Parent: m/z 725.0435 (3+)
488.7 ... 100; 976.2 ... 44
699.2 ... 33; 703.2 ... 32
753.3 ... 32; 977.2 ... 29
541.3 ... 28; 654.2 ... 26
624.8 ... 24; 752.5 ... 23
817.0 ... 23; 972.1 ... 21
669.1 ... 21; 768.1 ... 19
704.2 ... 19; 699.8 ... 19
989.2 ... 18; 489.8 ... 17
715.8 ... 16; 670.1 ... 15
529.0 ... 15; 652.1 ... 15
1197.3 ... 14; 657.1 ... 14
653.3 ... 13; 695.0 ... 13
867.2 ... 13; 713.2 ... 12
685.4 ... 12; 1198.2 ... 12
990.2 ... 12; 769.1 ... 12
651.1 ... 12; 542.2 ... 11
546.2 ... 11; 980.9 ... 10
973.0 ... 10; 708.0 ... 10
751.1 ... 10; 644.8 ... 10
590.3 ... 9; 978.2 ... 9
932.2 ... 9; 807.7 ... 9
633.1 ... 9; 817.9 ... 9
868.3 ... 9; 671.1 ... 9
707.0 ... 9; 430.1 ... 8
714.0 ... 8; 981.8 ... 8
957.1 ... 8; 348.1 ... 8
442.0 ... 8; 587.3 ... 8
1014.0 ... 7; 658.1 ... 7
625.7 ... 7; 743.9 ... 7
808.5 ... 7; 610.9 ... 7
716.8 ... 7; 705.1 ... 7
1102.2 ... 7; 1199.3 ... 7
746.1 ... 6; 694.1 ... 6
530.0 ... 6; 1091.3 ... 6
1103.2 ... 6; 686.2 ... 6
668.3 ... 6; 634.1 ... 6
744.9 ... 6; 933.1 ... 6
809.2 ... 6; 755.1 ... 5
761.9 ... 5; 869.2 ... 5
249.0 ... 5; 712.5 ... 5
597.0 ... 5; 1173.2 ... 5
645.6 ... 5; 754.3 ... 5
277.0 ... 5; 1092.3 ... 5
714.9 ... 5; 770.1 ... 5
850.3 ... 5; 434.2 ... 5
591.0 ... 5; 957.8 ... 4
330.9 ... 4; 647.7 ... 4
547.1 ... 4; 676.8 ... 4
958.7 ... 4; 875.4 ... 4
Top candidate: LVNDVGAVVNTDPEVNNYLK
Match confidence: near certain, 99%
Modified residues: none
Molecular formula: C95H153N25O33
Precursor mass error: +1.1 ppm
Fragment ions: 442.0: b4, 488.7: y8^2+, 546.2: y9^2+, 590.3: b12-H2O^2+, 633.1: y5-H2O, 647.7: b13^2+, 651.1: y5, 652.1: b7-NH3, 669.1: b7, 703.2: y12^2+, 751.1: b8-NH3, 753.3: y13^2+, 768.1: b8, 769.1: b8 13C, 817.0: y15^2+, 850.3: b9-NH3, 867.2: b9, 868.3: b9 13C, 957.1: b18^2+, 976.2: y8, 977.2: y8 13C, 980.9: y18^2+, 1091.3: y9, 1092.3: y9 13C, 1197.3: b12, 1198.2: b12 13C

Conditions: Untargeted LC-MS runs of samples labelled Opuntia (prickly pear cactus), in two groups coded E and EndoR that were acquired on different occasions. Protease for the digest: trypsin. Note that fragmentation was by CID. Fragments were measured at unit resolution, so match them within 0.5 m/z.